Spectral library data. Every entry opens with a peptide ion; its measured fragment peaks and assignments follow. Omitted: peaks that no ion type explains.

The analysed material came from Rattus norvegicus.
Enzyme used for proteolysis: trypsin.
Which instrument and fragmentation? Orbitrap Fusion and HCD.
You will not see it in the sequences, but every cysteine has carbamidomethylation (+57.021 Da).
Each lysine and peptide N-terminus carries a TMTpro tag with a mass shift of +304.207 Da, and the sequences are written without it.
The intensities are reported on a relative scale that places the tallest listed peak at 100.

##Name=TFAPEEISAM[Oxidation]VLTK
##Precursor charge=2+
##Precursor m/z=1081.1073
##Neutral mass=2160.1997
m/z (Th)	Abundance	label
1537.840	5	y11
1473.847	11	y11-64
1432.760	6	b11-64
1333.690	7	b10-64
1250.656	7	b9
1232.647	5	b9-18
1179.617	6	b8
1161.614	3	b8-18
1118.708	3	y8-64
1092.588	17	b7
1064.592	5	a7
1049.105	4	precursor-64(2+)
1005.627	18	y7-64
979.506	35	b6
951.506	4	a6
918.593	7	y6-64
850.463	15	b5
847.558	20	y5-64
764.520	14	y4
665.452	37	y3
647.441	9	y3-18
627.298	4	int(PEEISA)
624.368	100	b3
606.355	4	b3-18
596.373	23	a3
553.330	67	b2
552.367	46	y2
535.320	18	y7(2+)
534.357	3	y2-18
525.336	19	a2
469.230	9	int(PEEI)
451.320	59	y1
427.182	2	int(APEE)
406.262	63	b1
378.266	10	a1
356.145	24	int(PEE)
305.214	23	cleaved tag
227.103	11	int(PE)
199.107	2	int(PE-28)
120.081	2	Imm-F
Match confidence: very strong